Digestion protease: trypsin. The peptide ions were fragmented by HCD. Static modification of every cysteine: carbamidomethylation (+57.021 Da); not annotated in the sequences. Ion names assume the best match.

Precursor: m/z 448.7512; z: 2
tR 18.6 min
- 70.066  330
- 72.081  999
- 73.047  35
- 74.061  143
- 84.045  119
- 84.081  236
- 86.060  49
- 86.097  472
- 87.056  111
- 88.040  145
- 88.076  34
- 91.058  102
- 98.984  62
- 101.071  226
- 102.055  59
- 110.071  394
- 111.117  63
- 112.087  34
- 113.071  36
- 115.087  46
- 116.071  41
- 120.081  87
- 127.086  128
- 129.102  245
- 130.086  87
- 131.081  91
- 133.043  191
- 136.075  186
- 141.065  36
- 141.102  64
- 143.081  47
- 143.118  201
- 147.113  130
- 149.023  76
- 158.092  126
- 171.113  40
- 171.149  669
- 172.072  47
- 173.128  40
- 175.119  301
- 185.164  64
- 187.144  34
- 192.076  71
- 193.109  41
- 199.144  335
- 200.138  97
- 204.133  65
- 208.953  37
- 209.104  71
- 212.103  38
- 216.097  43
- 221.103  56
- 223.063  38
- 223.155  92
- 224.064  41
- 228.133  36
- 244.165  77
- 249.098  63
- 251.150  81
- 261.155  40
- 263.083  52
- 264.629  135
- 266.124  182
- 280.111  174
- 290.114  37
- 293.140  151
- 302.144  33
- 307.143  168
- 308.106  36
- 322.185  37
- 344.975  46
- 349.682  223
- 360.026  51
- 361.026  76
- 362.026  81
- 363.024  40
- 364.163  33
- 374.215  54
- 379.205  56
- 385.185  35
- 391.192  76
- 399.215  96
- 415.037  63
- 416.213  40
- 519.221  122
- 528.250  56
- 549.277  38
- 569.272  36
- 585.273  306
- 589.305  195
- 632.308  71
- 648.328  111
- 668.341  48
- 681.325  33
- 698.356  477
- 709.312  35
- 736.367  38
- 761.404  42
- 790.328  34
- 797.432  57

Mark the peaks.
y1 +R: 175.119
y3 +SE: 391.192
y4 +H: 528.250
y4^2: 264.629
y5 +G: 585.273
y5^2: 293.140
y6 +L: 698.356
y6^2: 349.682
y7 +V: 797.432
y7^2: 399.215
b2 +VV: 199.144
y1-17: 158.092
y6-17: 681.325
a2: 171.149
int(LG-28): 143.118
int(LG): 171.113
Imm-V: 72.081
Imm-E-18: 84.045
Imm-L/I: 86.097
Imm-E: 102.055
Imm-H: 110.071
Imm-R-17: 112.087

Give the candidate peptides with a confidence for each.
  VVLGHSER: almost certain